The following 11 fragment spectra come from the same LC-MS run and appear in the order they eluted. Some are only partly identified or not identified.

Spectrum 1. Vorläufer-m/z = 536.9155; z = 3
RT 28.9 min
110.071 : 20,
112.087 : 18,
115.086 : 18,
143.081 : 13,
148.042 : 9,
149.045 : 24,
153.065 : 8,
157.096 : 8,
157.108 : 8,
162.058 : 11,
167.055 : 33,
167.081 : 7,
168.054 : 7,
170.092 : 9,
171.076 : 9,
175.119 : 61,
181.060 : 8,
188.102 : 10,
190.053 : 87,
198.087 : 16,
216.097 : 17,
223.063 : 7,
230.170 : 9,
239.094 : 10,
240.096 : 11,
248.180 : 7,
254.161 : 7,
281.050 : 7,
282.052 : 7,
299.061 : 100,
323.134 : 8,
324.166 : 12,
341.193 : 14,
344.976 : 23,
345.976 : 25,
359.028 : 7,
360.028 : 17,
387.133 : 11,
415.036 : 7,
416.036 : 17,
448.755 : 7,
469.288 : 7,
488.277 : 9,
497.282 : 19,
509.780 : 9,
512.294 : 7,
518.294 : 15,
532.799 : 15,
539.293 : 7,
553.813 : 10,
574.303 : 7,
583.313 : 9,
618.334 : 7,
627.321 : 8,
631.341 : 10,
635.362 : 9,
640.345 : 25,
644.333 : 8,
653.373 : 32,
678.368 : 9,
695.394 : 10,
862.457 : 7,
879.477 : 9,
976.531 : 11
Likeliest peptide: [Acetyl]-M[Oxidation]NTAPSRPS[Phospho]PTRR - moderate; [Acetyl]-M[Oxidation]NTAPS[Phospho]RPSPTRR - very weak; [Acetyl]-M[Oxidation]NTAPSRPSPT[Phospho]RR - very weak
The peaks do not settle the modification site.
Protein match: Nuclear receptor coactivator 5 (NCOA5, Q9HCD5)
Observed mass: 1607.725 Da
Fragment annotation for the leading candidate:
- 190.053: b1
- 175.119: y1
- 112.087: imm R-NH3
- 518.294: y9-H3PO4++
- 341.193: internal PSR
- 162.058: a1
- 240.096: b2-CH4SO
- 387.133: b3-H2O
- 695.394: y6-H3PO4
- 553.813: y10-H3PO4++
- 157.108: y1-H2O
- 512.294: y4-NH3

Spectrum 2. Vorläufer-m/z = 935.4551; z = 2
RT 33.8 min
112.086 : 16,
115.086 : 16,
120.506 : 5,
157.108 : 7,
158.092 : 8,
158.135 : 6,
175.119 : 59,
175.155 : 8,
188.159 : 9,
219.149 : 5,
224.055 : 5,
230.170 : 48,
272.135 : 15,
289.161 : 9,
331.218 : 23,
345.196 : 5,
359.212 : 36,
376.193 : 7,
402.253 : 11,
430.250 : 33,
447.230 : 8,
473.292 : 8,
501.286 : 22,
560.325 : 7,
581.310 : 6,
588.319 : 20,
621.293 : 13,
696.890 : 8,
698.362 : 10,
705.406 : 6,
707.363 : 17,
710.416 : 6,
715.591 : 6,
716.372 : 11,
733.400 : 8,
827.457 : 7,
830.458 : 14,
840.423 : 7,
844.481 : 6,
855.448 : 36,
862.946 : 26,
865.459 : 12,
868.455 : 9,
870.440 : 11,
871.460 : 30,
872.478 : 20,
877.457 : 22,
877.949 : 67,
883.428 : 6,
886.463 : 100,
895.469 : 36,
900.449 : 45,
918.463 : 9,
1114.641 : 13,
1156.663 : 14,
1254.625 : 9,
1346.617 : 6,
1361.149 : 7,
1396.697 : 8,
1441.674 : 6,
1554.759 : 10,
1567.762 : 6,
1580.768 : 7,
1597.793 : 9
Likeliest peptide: [TMT6plex]-EAASQRPLS[Phospho]SSASNR - strong
Precursor error: +0.6 ppm
Protein match: E3 ubiquitin-protein ligase HECTD1 (HECTD1, Q9ULT8)
Observed mass: 1868.896 Da
Order taken from the database: P7-S9
Fragment annotation:
- 886.463: parent-H3PO4++
- 175.119: y1
- 230.170: whole tag
- 900.449: y9-H3PO4
- 359.212: b1
- 855.448: b6-NH3
- 430.250: b2
- 331.218: a1
- 501.286: b3
- 872.478: b6
- 588.319: b4
- 707.363: y14-H3PO4++
- 112.086: imm R-NH3
- 272.135: y2-NH3
- 621.293: y6
- 402.253: a2
- 716.372: b5
- 698.362: b5-H2O
- 289.161: y2
- 447.230: y4
- 158.092: y1-NH3
- 473.292: a3
- 157.108: y1-H2O
- 376.193: y3
- 560.325: a4
- 844.481: a6

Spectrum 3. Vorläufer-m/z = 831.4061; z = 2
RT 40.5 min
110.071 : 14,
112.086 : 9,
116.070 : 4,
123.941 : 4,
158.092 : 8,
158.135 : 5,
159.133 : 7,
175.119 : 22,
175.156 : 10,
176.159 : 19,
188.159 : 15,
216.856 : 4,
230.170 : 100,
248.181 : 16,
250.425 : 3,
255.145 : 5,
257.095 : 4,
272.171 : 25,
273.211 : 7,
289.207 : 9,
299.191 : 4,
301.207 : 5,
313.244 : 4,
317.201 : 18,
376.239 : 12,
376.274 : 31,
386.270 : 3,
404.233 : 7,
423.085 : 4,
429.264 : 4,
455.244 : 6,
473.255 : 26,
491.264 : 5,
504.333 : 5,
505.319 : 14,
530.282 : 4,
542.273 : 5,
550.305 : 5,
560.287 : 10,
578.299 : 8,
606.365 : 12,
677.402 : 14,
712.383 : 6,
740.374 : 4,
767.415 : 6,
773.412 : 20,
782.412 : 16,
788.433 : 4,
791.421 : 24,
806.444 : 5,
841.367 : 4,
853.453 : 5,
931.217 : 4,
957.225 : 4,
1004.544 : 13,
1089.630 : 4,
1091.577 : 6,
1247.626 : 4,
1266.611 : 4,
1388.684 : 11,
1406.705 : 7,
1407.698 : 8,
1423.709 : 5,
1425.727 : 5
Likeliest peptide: [TMT6plex]-SSSS[Phospho]PTEATEK[TMT6plex] - moderate; [TMT6plex]-SSS[Phospho]SPTEATEK[TMT6plex] - very weak
The peaks do not settle the modification site.
Protein match: C-type mannose receptor 2 (MRC2, Q9UBG0)
Observed mass: 1660.798 Da
Fragment annotation for the leading candidate:
- 230.170: whole tag
- 376.274: y1
- 473.255: b3-H2O
- 317.201: b1
- 782.412: parent-H3PO4++
- 505.319: y2
- 677.402: y4
- 1004.544: y7
- 606.365: y3
- 376.239: a2
- 560.287: b4-H3PO4
- 289.207: a1
- 404.233: b2
- 491.264: b3
- 806.444: y5
- 788.433: y5-H2O
- 1247.626: y10-H3PO4

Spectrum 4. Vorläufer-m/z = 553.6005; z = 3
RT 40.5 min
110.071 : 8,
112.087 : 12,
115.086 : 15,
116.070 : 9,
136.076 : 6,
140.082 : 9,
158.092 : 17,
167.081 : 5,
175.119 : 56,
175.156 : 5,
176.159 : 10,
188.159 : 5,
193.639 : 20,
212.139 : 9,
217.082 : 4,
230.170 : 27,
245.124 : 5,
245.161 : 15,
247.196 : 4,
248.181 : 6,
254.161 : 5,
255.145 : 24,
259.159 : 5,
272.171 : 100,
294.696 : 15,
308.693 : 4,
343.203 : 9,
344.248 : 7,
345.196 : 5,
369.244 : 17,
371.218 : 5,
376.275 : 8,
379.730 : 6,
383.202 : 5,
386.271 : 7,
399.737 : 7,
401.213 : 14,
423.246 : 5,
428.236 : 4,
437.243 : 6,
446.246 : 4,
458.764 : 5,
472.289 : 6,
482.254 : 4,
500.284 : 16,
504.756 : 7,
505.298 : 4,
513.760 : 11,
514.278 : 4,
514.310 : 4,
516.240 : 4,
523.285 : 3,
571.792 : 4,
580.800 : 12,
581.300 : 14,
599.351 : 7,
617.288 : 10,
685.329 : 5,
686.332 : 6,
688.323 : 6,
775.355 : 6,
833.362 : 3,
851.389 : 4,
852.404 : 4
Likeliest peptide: [TMT6plex]-RMVS[Phospho]TSATDEPR - strong
Precursor error: +6.0 ppm
Protein match: Patatin-like phospholipase domain-containing protein 6 (PNPLA6, Q8IY17)
Observed mass: 1657.780 Da
Order taken from the database: S4-T5
Fragment annotation:
- 272.171: y2
- 175.119: y1
- 230.170: whole tag
- 255.145: y2-NH3
- 193.639: b1++
- 158.092: y1-NH3
- 500.284: b2-NH3
- 401.213: y3
- 581.300: b9-H3PO4++ 13C
- 580.800: b9-H3PO4++
- 112.087: imm R-NH3
- 617.288: y5
- 343.203: b4-H3PO4++
- 386.271: b1
- 599.351: b3-NH3
- 437.243: b6-H3PO4++
- 688.323: y6
- 775.355: y7
- 259.159: b2++
- 383.202: y3-H2O
- 254.161: y2-H2O
- 217.082: internal TD
- 516.240: y4
- 308.693: b3++
- 523.285: b8-H3PO4++

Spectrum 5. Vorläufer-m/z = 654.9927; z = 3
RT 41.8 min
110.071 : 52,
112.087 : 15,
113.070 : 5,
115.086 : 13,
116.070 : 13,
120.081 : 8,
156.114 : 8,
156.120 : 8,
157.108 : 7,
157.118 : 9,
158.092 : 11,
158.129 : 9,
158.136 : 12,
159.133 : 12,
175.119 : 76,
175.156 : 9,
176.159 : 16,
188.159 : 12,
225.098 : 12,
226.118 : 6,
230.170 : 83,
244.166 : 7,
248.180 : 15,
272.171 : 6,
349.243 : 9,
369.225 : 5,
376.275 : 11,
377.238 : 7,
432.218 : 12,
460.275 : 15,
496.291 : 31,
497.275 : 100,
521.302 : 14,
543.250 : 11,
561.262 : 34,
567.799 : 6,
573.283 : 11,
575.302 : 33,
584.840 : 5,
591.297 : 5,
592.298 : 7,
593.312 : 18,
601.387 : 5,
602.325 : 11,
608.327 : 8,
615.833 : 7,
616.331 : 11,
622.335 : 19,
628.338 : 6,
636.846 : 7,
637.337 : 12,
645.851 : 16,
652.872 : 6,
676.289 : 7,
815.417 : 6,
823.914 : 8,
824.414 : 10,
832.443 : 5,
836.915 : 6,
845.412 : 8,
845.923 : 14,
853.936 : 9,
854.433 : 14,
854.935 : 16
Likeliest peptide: [TMT6plex]-FT[Phospho]DTRK[TMT6plex]DEQER - weak; [TMT6plex]-FTDT[Phospho]RK[TMT6plex]DEQER - weak
The peaks do not settle the modification site.
Protein match: Elongation factor 2 (EEF2, P13639)
Observed mass: 1961.956 Da
Fragment annotation for the leading candidate:
- 230.170: whole tag
- 175.119: y1
- 561.262: y4
- 575.302: b3-H3PO4
- 622.335: parent-H3PO4+++
- 645.851: y8++
- 460.275: b2-H3PO4
- 112.087: imm R-NH3
- 432.218: y3
- 637.337: y8-NH3++
- 543.250: y4-H2O
- 158.092: y1-NH3
- 349.243: a1
- 120.081: imm F
- 377.238: b1
- 636.846: y8-H2O++
- 157.108: y1-H2O
- 676.289: y5
- 652.872: b7-H3PO4++
- 832.443: b5-H3PO4

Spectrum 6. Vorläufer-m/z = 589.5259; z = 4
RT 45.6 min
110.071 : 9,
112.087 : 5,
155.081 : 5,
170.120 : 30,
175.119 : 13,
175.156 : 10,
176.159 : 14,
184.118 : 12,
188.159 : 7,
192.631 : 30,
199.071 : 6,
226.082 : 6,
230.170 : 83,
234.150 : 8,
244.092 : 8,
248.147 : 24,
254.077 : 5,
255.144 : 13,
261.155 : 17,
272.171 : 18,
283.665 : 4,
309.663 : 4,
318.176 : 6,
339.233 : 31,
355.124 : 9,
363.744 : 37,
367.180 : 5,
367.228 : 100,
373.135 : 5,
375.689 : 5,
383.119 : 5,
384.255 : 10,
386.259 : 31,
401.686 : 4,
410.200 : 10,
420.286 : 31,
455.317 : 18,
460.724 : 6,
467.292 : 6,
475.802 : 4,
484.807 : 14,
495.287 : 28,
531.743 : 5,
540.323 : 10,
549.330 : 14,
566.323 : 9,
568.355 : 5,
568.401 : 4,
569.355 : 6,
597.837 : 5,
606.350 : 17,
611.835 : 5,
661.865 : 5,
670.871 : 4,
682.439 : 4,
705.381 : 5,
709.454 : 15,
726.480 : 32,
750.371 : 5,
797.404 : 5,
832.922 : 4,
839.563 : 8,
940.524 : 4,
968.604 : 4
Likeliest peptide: [TMT6plex]-HQAS[Phospho]DS[Phospho]ENEELPK[TMT6plex]PR - very strong
Precursor error: +1.5 ppm
Protein match: Protein IWS1 homolog (IWS1, Q96ST2)
Observed mass: 2354.074 Da
Order taken from the database: S4-S6, P12-K13
Fragment annotation:
- 367.228: b1
- 230.170: whole tag
- 363.744: y4++
- 726.480: y4
- 339.233: a1
- 420.286: y5++
- 495.287: b2
- 248.147: b2++
- 455.317: internal PK[TMT6plex]
- 272.171: y2
- 606.350: y8++
- 709.454: y4-NH3
- 484.807: y6++
- 549.330: y7++
- 255.144: y2-NH3
- 175.119: y1
- 184.118: b1++
- 540.323: y7-H2O++
- 566.323: b3
- 110.071: imm H
- 355.124: internal ENE-H2O
- 244.092: internal EN
- 839.563: y5
- 318.176: b4-H3PO4++
- 467.292: a2
- 226.082: internal EN-H2O
- 705.381: y10-H3PO4++
- 750.371: b5-H3PO4
- 373.135: internal ENE
- 375.689: b5-H3PO4++
- 597.837: y8-NH3++
- 661.865: y9-H2O++
- 112.087: imm R-NH3
- 968.604: y6
- 475.802: y6-H2O++
- 568.401: internal LPK[TMT6plex]
- 670.871: y9++
- 283.665: b3++

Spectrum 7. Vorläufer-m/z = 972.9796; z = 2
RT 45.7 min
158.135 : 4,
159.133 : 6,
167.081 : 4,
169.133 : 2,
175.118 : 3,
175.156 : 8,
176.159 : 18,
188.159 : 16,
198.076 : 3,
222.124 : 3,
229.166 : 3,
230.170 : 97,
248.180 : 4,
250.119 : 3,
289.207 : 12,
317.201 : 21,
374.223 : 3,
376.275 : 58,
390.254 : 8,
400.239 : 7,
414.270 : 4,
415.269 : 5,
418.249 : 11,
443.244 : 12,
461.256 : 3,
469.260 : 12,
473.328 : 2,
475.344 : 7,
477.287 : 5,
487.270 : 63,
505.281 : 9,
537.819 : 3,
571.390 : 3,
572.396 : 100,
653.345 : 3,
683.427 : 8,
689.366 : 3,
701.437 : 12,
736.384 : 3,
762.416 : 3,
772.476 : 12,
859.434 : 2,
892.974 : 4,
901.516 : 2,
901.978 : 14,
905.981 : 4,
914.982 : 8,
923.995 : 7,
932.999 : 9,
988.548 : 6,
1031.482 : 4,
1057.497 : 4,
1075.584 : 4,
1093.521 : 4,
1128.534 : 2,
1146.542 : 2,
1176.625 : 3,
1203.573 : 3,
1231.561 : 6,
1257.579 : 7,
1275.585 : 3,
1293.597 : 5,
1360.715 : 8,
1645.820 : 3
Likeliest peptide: [TMT6plex]-STS[Phospho]PSTSSEAEPVK[TMT6plex] - moderate; [TMT6plex]-STSPS[Phospho]TSSEAEPVK[TMT6plex] - very weak; [TMT6plex]-STSPST[Phospho]SSEAEPVK[TMT6plex] - very weak
The peaks do not settle the modification site.
Protein match: Isoform 2 of Serine/threonine-protein kinase MRCK alpha (CDC42BPA, Q5VT25-2)
Observed mass: 1943.945 Da
Fragment annotation for the leading candidate:
- 572.396: y3
- 230.170: whole tag
- 487.270: b3-H3PO4
- 376.275: y1
- 317.201: b1
- 701.437: y4
- 289.207: a1
- 772.476: y5
- 418.249: b2
- 390.254: a2
- 1360.715: y11
- 683.427: y4-H2O
- 923.995: parent-H3PO4++
- 400.239: b2-H2O
- 475.344: y2
- 988.548: y7
- 1075.584: y8
- 1176.625: y9
- 1275.585: b11-H3PO4
- 1146.542: b10-H3PO4
- 859.434: b7-H3PO4
- 901.516: y6

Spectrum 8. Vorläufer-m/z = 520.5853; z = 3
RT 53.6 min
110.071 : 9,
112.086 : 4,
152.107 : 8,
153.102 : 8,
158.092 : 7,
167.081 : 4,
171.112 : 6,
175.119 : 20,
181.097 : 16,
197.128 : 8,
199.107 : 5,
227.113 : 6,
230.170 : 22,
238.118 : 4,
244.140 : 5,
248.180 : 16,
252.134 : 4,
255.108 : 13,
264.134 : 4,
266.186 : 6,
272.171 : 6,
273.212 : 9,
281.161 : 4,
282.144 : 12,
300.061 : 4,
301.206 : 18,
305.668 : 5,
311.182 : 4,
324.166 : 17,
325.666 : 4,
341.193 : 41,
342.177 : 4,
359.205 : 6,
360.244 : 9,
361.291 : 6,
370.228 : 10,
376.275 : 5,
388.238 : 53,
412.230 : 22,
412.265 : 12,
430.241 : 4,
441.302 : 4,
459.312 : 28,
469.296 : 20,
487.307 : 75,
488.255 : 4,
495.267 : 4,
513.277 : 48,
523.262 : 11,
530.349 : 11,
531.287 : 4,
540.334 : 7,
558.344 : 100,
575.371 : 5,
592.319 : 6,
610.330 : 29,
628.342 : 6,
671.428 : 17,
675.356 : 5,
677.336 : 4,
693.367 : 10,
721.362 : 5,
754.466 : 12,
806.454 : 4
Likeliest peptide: [TMT6plex]-ASVALT[Phospho]PTAPS[Phospho]R - weak; [TMT6plex]-ASVALT[Phospho]PT[Phospho]APSR - very weak
The peaks do not settle the modification site.
Protein match: Protein ITPRID2 (ITPRID2, P28290)
Observed mass: 1558.734 Da
Fragment annotation for the leading candidate:
- 558.344: b4
- 487.307: b3
- 388.238: b2
- 513.277: y5-H3PO4
- 341.193: y3-H3PO4
- 610.330: y6-H3PO4
- 459.312: a3
- 412.230: y4-H3PO4
- 230.170: whole tag
- 175.119: y1
- 469.296: b3-H2O
- 301.206: b1
- 671.428: b5
- 181.097: internal PT-H2O
- 754.466: b6-H3PO4
- 530.349: a4
- 370.228: b2-H2O
- 360.244: a2
- 273.212: a1
- 158.092: y1-NH3
- 540.334: b4-H2O
- 171.112: internal VA
- 305.668: y6-H3PO4++
- 199.107: internal PT
- 244.140: y2-H3PO4
- 112.086: imm R-NH3

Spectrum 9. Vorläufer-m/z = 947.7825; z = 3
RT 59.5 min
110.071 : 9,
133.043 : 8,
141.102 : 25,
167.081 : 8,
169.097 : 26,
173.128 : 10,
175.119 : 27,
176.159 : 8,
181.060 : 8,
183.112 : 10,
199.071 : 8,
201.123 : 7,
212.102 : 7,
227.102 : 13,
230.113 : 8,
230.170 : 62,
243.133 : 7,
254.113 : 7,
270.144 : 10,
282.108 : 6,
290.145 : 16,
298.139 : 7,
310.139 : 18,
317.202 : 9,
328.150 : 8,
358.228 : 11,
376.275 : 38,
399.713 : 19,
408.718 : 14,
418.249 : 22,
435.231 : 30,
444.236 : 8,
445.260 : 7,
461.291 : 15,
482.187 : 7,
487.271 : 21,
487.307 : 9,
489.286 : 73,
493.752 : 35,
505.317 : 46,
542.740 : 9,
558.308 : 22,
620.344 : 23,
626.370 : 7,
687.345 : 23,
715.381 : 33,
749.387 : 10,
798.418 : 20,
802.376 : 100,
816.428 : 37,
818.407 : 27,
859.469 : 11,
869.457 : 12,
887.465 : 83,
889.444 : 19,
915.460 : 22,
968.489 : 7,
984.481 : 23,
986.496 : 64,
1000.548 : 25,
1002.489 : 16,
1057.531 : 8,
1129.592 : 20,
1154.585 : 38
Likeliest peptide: [TMT6plex]-STAPETAIEC[Carbamidomethyl]TQAPAPAS[Phospho]EDEK[TMT6plex] - very strong
Precursor error: +2.2 ppm
Protein match: Chromodomain-helicase-DNA-binding protein 4 (CHD4, Q14839)
Observed mass: 2840.326 Da
Order taken from the database: P4-E5, C10-A15, P16-S18
Fragment annotation:
- 887.465: b7
- 489.286: b3
- 986.496: y7-H3PO4
- 230.170: whole tag
- 505.317: y2
- 1154.585: y9-H3PO4
- 376.275: y1
- 816.428: b6
- 493.752: y7-H3PO4++
- 715.381: b5
- 818.407: y5-H3PO4
- 169.097: internal AP
- 1000.548: b8
- 141.102: internal AP-CO
- 620.344: y3
- 418.249: b2
- 798.418: b6-H2O
- 1129.592: b9
- 889.444: y6-H3PO4
- 310.139: internal PET-H2O
- 461.291: a3
- 227.102: internal PE
- 869.457: b7-H2O
- 859.469: a7
- 749.387: y4
- 270.144: internal TAP
- 542.740: y7++
- 487.307: y2-H2O
- 317.202: b1
- 1057.531: y8-H3PO4
- 133.043: imm C(cam)
- 230.113: internal TQ
- 328.150: internal PET
- 212.102: internal TQ-H2O
- 243.133: internal IE
- 298.139: internal APE

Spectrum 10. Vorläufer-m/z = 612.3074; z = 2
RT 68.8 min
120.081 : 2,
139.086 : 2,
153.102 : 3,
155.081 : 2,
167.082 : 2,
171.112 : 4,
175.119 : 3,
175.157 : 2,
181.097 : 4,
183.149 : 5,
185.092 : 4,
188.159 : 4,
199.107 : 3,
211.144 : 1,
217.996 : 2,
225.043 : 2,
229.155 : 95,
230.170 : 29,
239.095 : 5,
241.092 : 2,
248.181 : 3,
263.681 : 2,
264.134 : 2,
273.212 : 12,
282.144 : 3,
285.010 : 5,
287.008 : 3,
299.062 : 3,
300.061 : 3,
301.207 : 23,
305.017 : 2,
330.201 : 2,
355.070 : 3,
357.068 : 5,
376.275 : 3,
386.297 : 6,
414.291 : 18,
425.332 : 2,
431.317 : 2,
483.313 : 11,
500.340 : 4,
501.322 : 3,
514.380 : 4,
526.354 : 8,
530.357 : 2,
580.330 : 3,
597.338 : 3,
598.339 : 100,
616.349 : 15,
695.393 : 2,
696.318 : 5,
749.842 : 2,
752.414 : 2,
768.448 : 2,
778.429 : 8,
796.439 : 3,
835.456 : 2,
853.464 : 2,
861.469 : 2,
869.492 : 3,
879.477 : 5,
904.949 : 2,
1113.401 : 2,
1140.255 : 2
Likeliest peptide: [TMT6plex]-ALSDPT[Phospho]TPL - weak; [TMT6plex]-ALSDPTT[Phospho]PL - weak; [TMT6plex]-ALS[Phospho]DPTTPL - very weak
The peaks do not settle the modification site.
Protein match: Rho guanine nucleotide exchange factor 40 (ARHGEF40, Q8TER5)
Observed mass: 1222.600 Da
Fragment annotation for the leading candidate:
- 598.339: b4-H2O
- 229.155: y2
- 230.170: whole tag
- 301.207: b1
- 414.291: b2
- 616.349: b4
- 273.212: a1
- 483.313: b3-H2O
- 386.297: a2
- 171.112: internal TP-CO
- 181.097: internal TP-H2O
- 199.107: internal TP
- 796.439: b6-H3PO4
- 501.322: b3
- 330.201: y3
- 695.393: b5-H2O
- 211.144: y2-H2O

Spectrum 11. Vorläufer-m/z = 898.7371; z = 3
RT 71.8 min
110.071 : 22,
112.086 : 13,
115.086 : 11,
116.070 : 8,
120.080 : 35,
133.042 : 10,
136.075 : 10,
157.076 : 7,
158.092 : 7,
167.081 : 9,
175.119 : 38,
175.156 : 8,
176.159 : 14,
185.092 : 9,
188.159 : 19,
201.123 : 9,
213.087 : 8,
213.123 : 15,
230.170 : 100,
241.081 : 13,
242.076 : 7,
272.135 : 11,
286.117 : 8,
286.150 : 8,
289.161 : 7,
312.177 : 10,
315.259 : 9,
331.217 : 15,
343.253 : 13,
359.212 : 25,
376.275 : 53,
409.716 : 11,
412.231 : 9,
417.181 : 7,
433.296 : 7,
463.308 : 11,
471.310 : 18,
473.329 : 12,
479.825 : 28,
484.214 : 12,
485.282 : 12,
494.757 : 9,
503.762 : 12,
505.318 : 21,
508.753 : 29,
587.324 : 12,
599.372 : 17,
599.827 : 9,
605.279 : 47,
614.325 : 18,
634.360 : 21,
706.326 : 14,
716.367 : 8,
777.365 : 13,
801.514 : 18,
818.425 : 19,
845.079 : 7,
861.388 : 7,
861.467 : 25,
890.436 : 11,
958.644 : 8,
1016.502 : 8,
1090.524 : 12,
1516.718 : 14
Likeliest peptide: [TMT6plex]-EMDTART[Phospho]PLSEAEFEEIM[Oxidation]NR - strong
Precursor error: -0.8 ppm
Protein match: Cleavage and polyadenylation specificity factor subunit 6 (CPSF6, Q16630)
Observed mass: 2693.189 Da
Order taken from the database: M2-D3, R6-M18
Fragment annotation:
- 230.170: whole tag
- 605.279: b3
- 175.119: y1
- 120.080: imm F
- 508.753: b7-H3PO4++
- 359.212: b1
- 614.325: y5-CH4SO
- 331.217: a1
- 1516.718: y13-CH4SO
- 706.326: b4
- 112.086: imm R-NH3
- 777.365: b5
- 485.282: y4-CH4SO
- 890.436: y7-CH4SO
- 272.135: y2-NH3
- 1016.502: b7-H3PO4
- 289.161: y2
- 158.092: y1-NH3

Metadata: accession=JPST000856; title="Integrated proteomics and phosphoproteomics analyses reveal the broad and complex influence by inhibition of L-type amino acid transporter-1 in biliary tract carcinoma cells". The sample was prepared from Homo sapiens. Recorded for this sample: strain: KKU-100; material: biliary tract cancer cells; extract: IMAC phosphopeptide enrichment. The proteins were cleaved with trypsin. Instrument: Q Exactive.